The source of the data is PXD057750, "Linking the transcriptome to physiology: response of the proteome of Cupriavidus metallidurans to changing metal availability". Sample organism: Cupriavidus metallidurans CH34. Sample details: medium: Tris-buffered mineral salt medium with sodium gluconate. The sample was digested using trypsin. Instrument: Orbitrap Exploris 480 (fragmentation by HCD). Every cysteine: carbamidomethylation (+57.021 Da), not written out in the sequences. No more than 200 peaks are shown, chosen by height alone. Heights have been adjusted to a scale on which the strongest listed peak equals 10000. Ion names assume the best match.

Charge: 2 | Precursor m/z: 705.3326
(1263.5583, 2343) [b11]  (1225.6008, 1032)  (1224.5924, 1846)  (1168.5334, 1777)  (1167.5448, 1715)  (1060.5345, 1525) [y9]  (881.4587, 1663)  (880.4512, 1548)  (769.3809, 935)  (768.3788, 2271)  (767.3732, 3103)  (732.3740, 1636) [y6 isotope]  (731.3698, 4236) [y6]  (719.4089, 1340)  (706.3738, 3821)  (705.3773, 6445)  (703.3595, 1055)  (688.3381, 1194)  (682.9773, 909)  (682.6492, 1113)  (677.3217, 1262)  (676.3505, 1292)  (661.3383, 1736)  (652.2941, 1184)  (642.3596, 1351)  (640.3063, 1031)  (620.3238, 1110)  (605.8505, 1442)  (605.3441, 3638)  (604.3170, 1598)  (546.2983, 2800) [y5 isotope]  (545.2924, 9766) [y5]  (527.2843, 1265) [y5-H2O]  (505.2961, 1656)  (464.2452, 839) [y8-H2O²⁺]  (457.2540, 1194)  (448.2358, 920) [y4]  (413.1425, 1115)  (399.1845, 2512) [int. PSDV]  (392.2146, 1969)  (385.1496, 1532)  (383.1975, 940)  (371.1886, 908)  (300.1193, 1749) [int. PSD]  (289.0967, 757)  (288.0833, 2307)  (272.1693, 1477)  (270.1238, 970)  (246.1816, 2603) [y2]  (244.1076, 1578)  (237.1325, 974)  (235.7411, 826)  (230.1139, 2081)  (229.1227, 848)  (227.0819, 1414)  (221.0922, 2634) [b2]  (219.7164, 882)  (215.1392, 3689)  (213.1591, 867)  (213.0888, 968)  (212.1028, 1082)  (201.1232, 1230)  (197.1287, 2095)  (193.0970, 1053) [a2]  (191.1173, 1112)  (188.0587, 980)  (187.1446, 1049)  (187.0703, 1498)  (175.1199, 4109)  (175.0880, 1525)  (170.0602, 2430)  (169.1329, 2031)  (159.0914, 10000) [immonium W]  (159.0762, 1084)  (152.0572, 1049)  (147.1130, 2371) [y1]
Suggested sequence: YGEDTLWPSDVK
Est. probability: 99%
Mods: none; Chemical formula: C64H92N14O22; Matched intensity: 33%; Backbone bonds with an ion: 7 of 11; Source protein: Glutathione S-transferase (h, Q1LKD5); Residues: 85-96; Neutral mass: 1408.651 Da; Order not fixed by the main ion series: Y1-G2, D4-L6, S9-D10